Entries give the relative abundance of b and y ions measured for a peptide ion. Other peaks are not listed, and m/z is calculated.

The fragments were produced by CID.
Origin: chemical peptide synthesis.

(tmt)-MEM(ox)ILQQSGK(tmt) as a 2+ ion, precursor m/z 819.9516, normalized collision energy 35
490.253: I = 33.3 <b2>
520.329: I = 66.7 <y3>
648.388: I = 66.7 <y4>
750.373: I = 33.3 <b4>
776.446: I = 66.7 <y5>
889.530: I = 100.0 <y6>
1002.615: I = 33.3 <y7>

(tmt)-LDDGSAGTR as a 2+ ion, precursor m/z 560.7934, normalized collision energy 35
175.119: I = 11.0 <y1>
246.132: I = 1.0 <y5(2+)>
274.643: I = 6.0 <y6(2+)>
276.167: I = 4.0 <y2>
332.156: I = 2.0 <y7(2+)>
333.188: I = 2.0 <y3>
343.254: I = 8.0 <b1>
389.670: I = 4.0 <y8(2+)>
404.225: I = 3.0 <y4>
458.281: I = 37.0 <b2>
491.257: I = 4.0 <y5>
548.279: I = 100.0 <y6>
573.308: I = 85.0 <b3>
630.330: I = 5.0 <b4>
663.306: I = 32.0 <y7>
717.362: I = 9.0 <b5>
778.333: I = 17.0 <y8>
788.399: I = 12.0 <b6>
845.420: I = 11.0 <b7>
946.468: I = 13.0 <b8>

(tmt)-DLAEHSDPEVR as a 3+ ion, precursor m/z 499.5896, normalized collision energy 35
175.119: I = 9.0 <y1>
250.645: I = 1.0 <y4(2+)>
274.187: I = 100.0 <y2>
345.197: I = 15.0 <b1>
398.214: I = 73.0 <b5(2+)>
403.230: I = 1.0 <y3>
420.204: I = 23.0 <y7(2+)>
441.730: I = 34.0 <b6(2+)>
458.281: I = 7.0 <b2>
484.725: I = 2.0 <y8(2+)>
500.283: I = 12.0 <y4>
529.318: I = 20.0 <b3>
547.769: I = 2.0 <b8(2+)>
576.786: I = 12.0 <y10(2+)>
612.291: I = 60.0 <b9(2+)>
615.310: I = 15.0 <y5>
658.361: I = 78.0 <b4>
661.825: I = 8.0 <b10(2+)>
702.342: I = 35.0 <y6>
795.420: I = 3.0 <b5>
839.401: I = 3.0 <y7>
882.452: I = 2.0 <b6>
997.479: I = 5.0 <b7>

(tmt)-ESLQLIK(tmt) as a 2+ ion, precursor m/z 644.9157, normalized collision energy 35
359.213: I = 49.0 <b1>
376.276: I = 100.0 <y1>
446.245: I = 44.0 <b2>
489.360: I = 73.0 <y2>
559.329: I = 50.0 <b3>
602.444: I = 70.0 <y3>
687.387: I = 90.0 <b4>
730.502: I = 58.0 <y4>
800.472: I = 90.0 <b5>
843.586: I = 31.0 <y5>
913.556: I = 71.0 <b6>
930.619: I = 78.0 <y6>

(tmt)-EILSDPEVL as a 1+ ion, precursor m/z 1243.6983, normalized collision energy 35
359.213: I = 3.0 <b1>
472.297: I = 8.0 <b2>
585.381: I = 11.0 <b3>
672.413: I = 7.0 <b4>
787.440: I = 100.0 <b5>
1013.535: I = 15.0 <b7>
1112.604: I = 29.0 <b8>

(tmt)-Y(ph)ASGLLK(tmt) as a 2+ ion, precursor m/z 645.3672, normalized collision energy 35
376.276: I = 100.0 <y1>
473.200: I = 45.0 <b1>
489.360: I = 57.0 <y2>
544.237: I = 21.0 <b2>
602.444: I = 19.0 <y3>
631.269: I = 11.0 <b3>
659.465: I = 35.0 <y4>
688.290: I = 17.0 <b4>
746.497: I = 49.0 <y5>
801.375: I = 57.0 <b5>
817.534: I = 66.0 <y6>
914.459: I = 85.0 <b6>

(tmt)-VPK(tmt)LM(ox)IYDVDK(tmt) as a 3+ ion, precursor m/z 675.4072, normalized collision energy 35
329.239: I = 26.0 <b1>
376.276: I = 39.0 <y1>
392.278: I = 3.0 <b3(2+)>
434.734: I = 2.0 <y5(2+)>
448.820: I = 6.0 <b4(2+)>
491.303: I = 10.0 <y2>
522.338: I = 14.0 <b5(2+)>
564.794: I = 2.0 <y7(2+)>
578.880: I = 16.0 <b6(2+)>
590.371: I = 32.0 <y3>
660.412: I = 14.0 <b7(2+)>
705.398: I = 14.0 <y4>
717.925: I = 30.0 <b8(2+)>
767.459: I = 10.0 <b9(2+)>
799.965: I = 1.0 <y9(2+)>
824.973: I = 47.0 <b10(2+)>
848.491: I = 100.0 <y10(2+)>
868.461: I = 13.0 <y5>
981.545: I = 6.0 <y6>
1128.581: I = 1.0 <y7>

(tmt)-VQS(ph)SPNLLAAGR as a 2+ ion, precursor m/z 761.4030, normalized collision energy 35
232.140: I = 2.0 <y2>
303.178: I = 5.0 <y3>
329.239: I = 19.0 <b1>
357.716: I = 1.0 <y7(2+)>
374.215: I = 10.0 <y4>
457.297: I = 16.0 <b2>
487.299: I = 8.0 <y5>
533.258: I = 1.0 <y10(2+)>
600.383: I = 7.0 <y6>
624.296: I = 1.0 <b3>
711.328: I = 14.0 <b4>
714.426: I = 27.0 <y7>
808.380: I = 2.0 <b5>
811.478: I = 40.0 <y8>
898.510: I = 100.0 <y9>
922.423: I = 5.0 <b6>
1035.507: I = 5.0 <b7>
1065.509: I = 9.0 <y10>
1148.591: I = 10.0 <b8>
1193.567: I = 4.0 <y11>
1219.629: I = 10.0 <b9>
1290.666: I = 3.0 <b10>
1347.687: I = 6.0 <b11>

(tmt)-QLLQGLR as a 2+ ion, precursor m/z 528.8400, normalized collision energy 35
175.119: I = 43.0 <y1>
288.203: I = 4.0 <y2>
293.687: I = 1.0 <y5(2+)>
345.224: I = 9.0 <y3>
358.229: I = 44.0 <b1>
471.313: I = 50.0 <b2>
473.283: I = 16.0 <y4>
584.397: I = 53.0 <b3>
586.367: I = 32.0 <y5>
699.451: I = 54.0 <y6>
712.456: I = 49.0 <b4>
769.477: I = 100.0 <b5>
882.561: I = 67.0 <b6>

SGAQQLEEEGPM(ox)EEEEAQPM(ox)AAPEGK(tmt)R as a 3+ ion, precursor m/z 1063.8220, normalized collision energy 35
408.250: I = 14.0 <y5(2+)>
443.769: I = 7.0 <y6(2+)>
472.215: I = 2.0 <b5>
479.288: I = 5.0 <y7(2+)>
585.299: I = 5.0 <b6>
589.398: I = 2.0 <y3>
601.332: I = 39.0 <y9(2+)>
665.361: I = 8.0 <y10(2+)>
700.880: I = 7.0 <y11(2+)>
714.342: I = 4.0 <b7>
765.401: I = 3.0 <y12(2+)>
815.494: I = 5.0 <y5>
829.922: I = 6.0 <y13(2+)>
843.384: I = 9.0 <b8>
886.531: I = 2.0 <y6>
894.443: I = 8.0 <y14(2+)>
957.568: I = 1.0 <y7>
958.965: I = 4.0 <y15(2+)>
972.427: I = 18.0 <b9>
1029.448: I = 6.0 <b10>
1032.482: I = 5.0 <y16(2+)>
1081.009: I = 28.0 <y17(2+)>
1109.520: I = 100.0 <y18(2+)>
1174.041: I = 32.0 <y19(2+)>
1201.656: I = 3.0 <y9>
1238.562: I = 36.0 <y20(2+)>
1273.536: I = 2.0 <b12>
1303.083: I = 49.0 <y21(2+)>
1359.625: I = 26.0 <y22(2+)>
1402.579: I = 3.0 <b13>
1423.655: I = 8.0 <y23(2+)>
1508.173: I = 2.0 <b26(2+)>
1531.622: I = 1.0 <b14>
1660.664: I = 1.0 <b15>
1860.744: I = 2.0 <b17>
1988.803: I = 5.0 <b18>

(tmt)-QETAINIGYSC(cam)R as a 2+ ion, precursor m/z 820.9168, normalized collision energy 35
335.150: I = 4.0 <y2>
358.229: I = 43.0 <b1>
422.182: I = 6.0 <y3>
487.271: I = 70.0 <b2>
585.245: I = 9.0 <y4>
588.319: I = 45.0 <b3>
642.266: I = 56.0 <y5>
659.356: I = 75.0 <b4>
755.350: I = 29.0 <y6>
772.440: I = 74.0 <b5>
869.393: I = 61.0 <y7>
886.483: I = 70.0 <b6>
982.477: I = 41.0 <y8>
999.567: I = 58.0 <b7>
1053.515: I = 48.0 <y9>
1056.589: I = 38.0 <b8>
1154.562: I = 100.0 <y10>
1219.652: I = 25.0 <b9>
1283.605: I = 68.0 <y11>
1306.684: I = 12.0 <b10>
1466.715: I = 11.0 <b11>